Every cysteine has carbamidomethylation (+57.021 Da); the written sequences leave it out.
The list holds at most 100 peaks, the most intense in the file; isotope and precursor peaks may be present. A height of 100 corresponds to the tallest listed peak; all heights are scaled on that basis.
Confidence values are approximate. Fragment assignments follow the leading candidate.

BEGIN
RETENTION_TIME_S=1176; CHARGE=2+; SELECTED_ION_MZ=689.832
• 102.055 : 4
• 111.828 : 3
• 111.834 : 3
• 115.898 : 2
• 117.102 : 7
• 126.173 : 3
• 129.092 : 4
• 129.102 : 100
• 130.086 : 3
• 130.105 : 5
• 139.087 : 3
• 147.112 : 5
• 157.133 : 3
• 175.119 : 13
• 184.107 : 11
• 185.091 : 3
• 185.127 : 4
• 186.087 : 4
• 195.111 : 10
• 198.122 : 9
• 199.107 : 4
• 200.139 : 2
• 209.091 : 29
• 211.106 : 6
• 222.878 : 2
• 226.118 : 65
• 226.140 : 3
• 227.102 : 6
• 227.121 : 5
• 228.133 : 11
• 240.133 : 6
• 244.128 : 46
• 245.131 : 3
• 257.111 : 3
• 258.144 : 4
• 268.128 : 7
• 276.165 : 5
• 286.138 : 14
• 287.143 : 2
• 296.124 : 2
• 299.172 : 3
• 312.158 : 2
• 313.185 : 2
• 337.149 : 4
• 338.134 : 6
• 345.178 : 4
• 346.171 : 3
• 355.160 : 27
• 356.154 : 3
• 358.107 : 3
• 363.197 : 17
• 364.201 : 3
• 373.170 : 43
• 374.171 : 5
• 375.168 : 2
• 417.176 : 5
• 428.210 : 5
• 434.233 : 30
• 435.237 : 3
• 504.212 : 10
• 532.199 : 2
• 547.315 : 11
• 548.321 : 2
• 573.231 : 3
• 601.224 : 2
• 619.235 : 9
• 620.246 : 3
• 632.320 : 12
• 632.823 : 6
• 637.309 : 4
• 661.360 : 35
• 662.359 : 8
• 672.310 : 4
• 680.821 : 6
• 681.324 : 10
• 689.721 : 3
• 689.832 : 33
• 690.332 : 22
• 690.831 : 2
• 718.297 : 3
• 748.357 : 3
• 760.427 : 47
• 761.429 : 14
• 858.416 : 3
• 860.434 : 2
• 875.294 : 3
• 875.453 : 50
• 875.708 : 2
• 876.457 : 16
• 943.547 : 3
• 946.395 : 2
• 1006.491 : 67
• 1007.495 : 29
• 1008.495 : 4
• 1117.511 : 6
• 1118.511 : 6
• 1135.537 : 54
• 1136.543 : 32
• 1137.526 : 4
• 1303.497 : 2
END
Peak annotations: y1 (175.119) | y2 (276.165) | y3 (363.197) | y4 (434.233) | y5 (547.315) | y6 (661.360) | y7 (760.427) | y8 (875.453) | y9 (1006.491) | y10 (1135.537) | y11++ (632.320) | b2 (244.128) | b3 (373.170) | b4 (504.212) | b5 (619.235) | b6 (718.297) | y3-NH3 (346.171) | y10-NH3 (1118.511) | b2-H2O (226.118) | b2-NH3 (227.102) | b3-H2O (355.160) | b5-H2O (601.224) | a3 (345.178) | p-H2O++ (680.821) | p-NH3++ (681.324) | p++ (689.832) | int IA-CO (157.133) | int IA (185.127) | int NI-CO (200.139) | int NI (228.133) | int KE-H2O (240.133) | int KE (258.144) | int NIA (299.172) | immonium E (102.055) | b2-H2O isotope (227.121) | b2 isotope (245.131) | y3 isotope (364.201) | b3 isotope (374.171) | y4 isotope (435.237) | y5 isotope (548.321) | y11++ isotope (632.823) | y6 isotope (662.359) | p++ isotope (690.332) | p++ 2nd isotope (690.831) | y7 isotope (761.429) | y8 isotope (876.457) | y9 isotope (1007.495) | y9 2nd isotope (1008.495) | y10 isotope (1136.543)
ID: DKEMDVNIASTR, 0.99
Chemical formula: C55H95N17O22S
Calculated mass: 1377.6558 Da
Explained intensity: 71%
Cleavages seen: 11 of 11
Observed mass: 1377.649 Da
Stretches of unproven order: none

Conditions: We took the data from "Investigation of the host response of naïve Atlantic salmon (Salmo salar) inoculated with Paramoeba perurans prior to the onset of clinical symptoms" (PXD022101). Material from Salmo salar was analysed. Sample conditions: material: blood serum. The digest was prepared with trypsin. Data were collected with HCD fragmentation on Q Exactive.